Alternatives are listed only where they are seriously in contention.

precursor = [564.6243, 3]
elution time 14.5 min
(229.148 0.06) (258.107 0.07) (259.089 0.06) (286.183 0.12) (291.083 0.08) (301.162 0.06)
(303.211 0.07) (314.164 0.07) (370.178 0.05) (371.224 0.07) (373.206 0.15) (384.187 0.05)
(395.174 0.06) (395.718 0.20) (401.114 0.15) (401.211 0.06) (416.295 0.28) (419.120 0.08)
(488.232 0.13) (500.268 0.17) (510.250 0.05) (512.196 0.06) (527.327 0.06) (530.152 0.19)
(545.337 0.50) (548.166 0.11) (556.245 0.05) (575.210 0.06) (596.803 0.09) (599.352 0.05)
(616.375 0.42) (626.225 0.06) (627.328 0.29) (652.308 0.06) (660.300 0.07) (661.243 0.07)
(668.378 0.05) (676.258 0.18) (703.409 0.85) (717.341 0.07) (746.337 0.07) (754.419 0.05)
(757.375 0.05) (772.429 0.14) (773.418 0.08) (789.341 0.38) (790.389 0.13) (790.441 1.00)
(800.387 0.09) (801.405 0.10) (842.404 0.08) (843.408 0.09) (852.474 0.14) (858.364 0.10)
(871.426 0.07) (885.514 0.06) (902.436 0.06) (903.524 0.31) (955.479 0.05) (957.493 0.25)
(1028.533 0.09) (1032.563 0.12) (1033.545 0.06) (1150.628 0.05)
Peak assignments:
  259.089 internal EE
  286.183 y_2-NH3
  303.211 y_2
  371.224 b_3
  395.174 b_6++
  395.718 y_7++
  401.114 internal EEC(cam)-H2O
  416.295 y_3
  419.120 internal EEC(cam)
  500.268 b_4
  527.327 y_4-H2O
  545.337 y_4
  548.166 internal EEC(cam)E
  596.803 y_10++
  599.352 y_5-NH3
  616.375 y_5
  652.308 y_11-H2O++
  660.300 b_5
  703.409 y_6
  717.341 y_12-NH3++
  772.429 y_7-H2O
  773.418 y_7-NH3
  789.341 b_6
  790.441 y_7
  885.514 y_8-H2O
  902.436 b_7
  903.524 y_8
  1032.563 y_9
Candidate peptides:
- LKEEC(cam)ELSSAELKR (very high, 99%)
Mods: carbamidomethylation on C5
Elemental formula: C70H122N20O26S
Error: -2.9 ppm
Share of listed intensity explained: 63%
Bonds covered: 10 of 13
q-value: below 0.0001
Protein match: Caspase recruitment domain-containing protein 9 (Card9, A2AIV8)
Organism: Mus musculus
Measured neutral mass: 1690.851 Da
Residues whose order the peaks leave open: L1-E3, K13-R14

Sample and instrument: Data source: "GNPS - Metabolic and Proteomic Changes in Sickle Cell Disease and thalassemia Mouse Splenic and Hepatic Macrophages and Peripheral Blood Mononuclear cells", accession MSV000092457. The sample derives from Mus musculus. Experimental condition: material: spleen macrophages; health: beta-thalassemia; genotype: Hbbth3/+ (heterozygous beta1/beta2 globin deletion). The peptides come from proteins digested with trypsin. Instrument: timsTOF Pro 2.